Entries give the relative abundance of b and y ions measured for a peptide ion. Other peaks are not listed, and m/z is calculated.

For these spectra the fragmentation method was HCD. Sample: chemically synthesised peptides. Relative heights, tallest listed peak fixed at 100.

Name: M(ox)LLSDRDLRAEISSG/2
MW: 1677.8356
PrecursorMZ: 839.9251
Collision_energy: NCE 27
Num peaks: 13
163.071 3 y2
261.127 6 b2
374.211 5 b3
552.294 65 y10++
558.795 7 b9++
576.270 6 b5
658.835 18 b11++
719.368 6 y7
802.409 8 b14++
832.452 100 y8
847.398 55 b7
947.479 5 y9
1103.580 5 y10

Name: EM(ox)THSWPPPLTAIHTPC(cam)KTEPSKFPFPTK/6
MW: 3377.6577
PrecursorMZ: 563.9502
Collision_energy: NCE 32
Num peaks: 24
147.113 49 y1
248.160 17 y2
295.171 42 y5++
345.213 97 y3
368.705 8 y6++
394.655 10 b6++
443.182 32 b7++
491.708 9 b8++
492.282 20 y4
524.795 49 y9++
555.289 34 y14+++
589.334 100 y5
602.224 20 b5
634.657 9 y16+++
672.352 10 y17+++
729.714 38 y19+++
736.403 47 y6
767.408 20 y20+++
783.903 10 y13++
788.303 31 b6
799.759 20 y21+++
832.429 85 y14++
882.953 19 y15++
1048.583 32 y9

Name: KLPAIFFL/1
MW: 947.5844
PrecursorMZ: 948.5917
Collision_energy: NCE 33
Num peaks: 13
132.102 1 y1
242.186 9 b2
279.170 23 y2
339.239 3 b3
410.276 20 b4
426.239 15 y3
523.360 43 b5
539.323 7 y4
610.360 1 y5
670.429 29 b6
707.413 100 y6
817.497 25 b7
820.497 9 y7

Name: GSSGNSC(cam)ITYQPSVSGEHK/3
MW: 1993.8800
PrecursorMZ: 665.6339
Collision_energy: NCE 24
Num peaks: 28
145.061 8 b2
147.113 2 y1
284.172 4 y2
289.114 2 b4
403.157 5 b5
420.714 52 y8++
470.236 3 y4
484.743 4 y9++
490.189 3 b6
557.268 16 y5
566.275 5 y10++
616.799 17 y11++
656.336 9 y6
673.341 13 y12++
743.368 9 y7
753.356 22 y13++
763.304 6 b8
796.872 25 y14++
840.421 100 y8
853.894 11 y15++
864.352 12 b9
882.404 19 y16++
925.921 22 y17++
968.480 6 y9
1027.415 4 b10
1131.543 4 y10
1155.474 6 b11
1232.591 3 y11

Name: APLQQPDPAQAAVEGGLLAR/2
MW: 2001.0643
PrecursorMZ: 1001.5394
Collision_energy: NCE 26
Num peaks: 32
169.097 5 b2
175.119 5 y1
246.156 4 y2
282.181 6 b3
359.240 4 y3
410.240 26 b4
538.298 73 b5
586.367 13 y6
626.854 3 y13++
715.410 10 y7
732.894 13 y15++
750.378 24 b7
796.923 6 y16++
814.478 6 y8
860.952 5 y17++
885.515 9 y9
917.495 3 y18++
918.468 5 b9
956.552 13 y10
966.021 8 y19++
1046.526 2 b10
1084.611 6 y11
1117.564 2 b11
1155.648 3 y12
1252.701 48 y13
1287.669 3 b13
1367.728 4 y14
1416.712 2 b14
1464.781 100 y15
1592.839 11 y16
1756.923 1 b18
1833.982 2 y18

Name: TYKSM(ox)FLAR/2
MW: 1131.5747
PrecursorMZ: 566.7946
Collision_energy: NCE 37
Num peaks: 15
175.119 48 y1
246.156 15 y2
265.118 14 b2
314.144 2 b5++
359.240 16 y3
393.213 3 b3
434.739 47 y7++
444.220 3 b7++
480.245 8 b4
506.309 40 y4
516.271 11 y8++
653.344 19 y5
740.376 100 y6
868.471 44 y7
1031.534 2 y8

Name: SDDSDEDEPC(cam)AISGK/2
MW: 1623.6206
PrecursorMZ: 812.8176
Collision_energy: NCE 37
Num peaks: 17
147.113 20 y1
203.066 64 b2
204.134 32 y2
291.166 100 y3
318.093 40 b3
404.250 33 y4
405.125 8 b4
475.287 23 y5
520.152 5 b5
635.318 11 y6
732.371 82 y7
764.222 3 b7
861.413 12 y8
976.440 14 y9
1105.483 6 y10
1220.510 7 y11
1307.542 4 y12

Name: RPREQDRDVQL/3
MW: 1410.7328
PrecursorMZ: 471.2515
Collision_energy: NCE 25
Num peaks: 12
132.102 42 y1
254.161 14 b2
260.160 15 y2
270.156 22 b4++
359.229 21 y3
391.699 100 b6++
527.263 100 b8++
576.797 39 b9++
579.797 27 y9++
628.323 51 y10++
630.357 51 y5
640.826 30 b10++

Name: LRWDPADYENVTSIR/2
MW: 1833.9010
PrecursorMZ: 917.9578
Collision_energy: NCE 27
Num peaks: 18
175.119 6 y1
270.192 4 b2
456.272 1 b3
476.283 1 y4
571.299 100 b4
632.812 1 y11++
689.394 5 y6
783.365 1 y13++
854.416 43 b7
861.416 1 y14++
981.500 48 y8
1096.527 1 y9
1146.521 3 b9
1264.617 76 y11
1379.644 1 y12
1460.680 1 b12
1565.723 2 y13
1660.797 1 b14

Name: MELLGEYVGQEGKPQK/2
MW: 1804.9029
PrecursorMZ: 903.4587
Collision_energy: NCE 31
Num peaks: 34
147.113 3 y1
261.090 100 b2
275.171 3 y2
372.224 49 y3
374.174 74 b3
436.235 1 y8++
485.769 1 y9++
487.258 5 b4
500.319 4 y4
544.280 3 b5
557.341 16 y5
567.301 2 y10++
631.822 1 y11++
660.333 7 y12++
673.323 7 b6
686.383 9 y6
716.875 8 y13++
773.417 7 y14++
814.442 3 y7
836.386 5 b7
837.938 1 y15++
871.463 43 y8
935.454 2 b8
970.532 20 y9
992.476 1 b9
1120.534 1 b10
1133.595 20 y10
1249.577 1 b11
1262.638 7 y11
1319.659 35 y12
1432.743 10 y13
1434.693 1 b13
1545.827 3 y14
1674.870 1 y15

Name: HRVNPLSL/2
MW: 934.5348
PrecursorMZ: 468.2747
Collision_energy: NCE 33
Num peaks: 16
110.071 6 Imm-H
132.102 11 y1
219.134 18 y2
254.143 37 b4++
294.167 8 b2
302.669 100 b5++
332.218 1 y3
359.211 10 b6++
393.236 2 b3
402.727 12 b7++
429.271 2 y4
507.279 89 b4
604.331 3 b5
717.415 13 b6
798.483 1 y7
804.448 3 b7

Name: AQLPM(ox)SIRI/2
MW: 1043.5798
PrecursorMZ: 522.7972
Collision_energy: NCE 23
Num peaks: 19
132.102 1 y1
200.103 83 b2
288.203 5 y2
313.187 43 b3
318.181 1 y5++
366.707 31 y6++
401.287 1 y3
410.240 1 b4
423.249 34 y7++
457.250 4 b8++
487.279 3 y8++
488.319 2 y4
557.275 1 b5
635.354 2 y5
644.307 1 b6
732.407 100 y6
757.391 2 b7
845.491 31 y7
913.492 1 b8

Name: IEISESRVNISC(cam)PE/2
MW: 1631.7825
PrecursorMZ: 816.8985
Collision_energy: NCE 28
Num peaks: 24
148.060 2 y1
243.134 19 b2
245.113 100 y2
356.218 3 b3
405.144 15 y3
443.250 1 b4
492.176 3 y4
514.772 3 b9++
571.314 2 b10++
605.260 1 y5
614.830 1 b11++
694.846 1 b12++
743.372 1 b13++
815.426 3 b7
914.494 3 b8
974.472 1 y8
1028.537 6 b9
1061.504 4 y9
1141.621 13 b10
1190.547 2 y10
1228.653 12 b11
1277.579 7 y11
1388.684 29 b12
1390.663 5 y12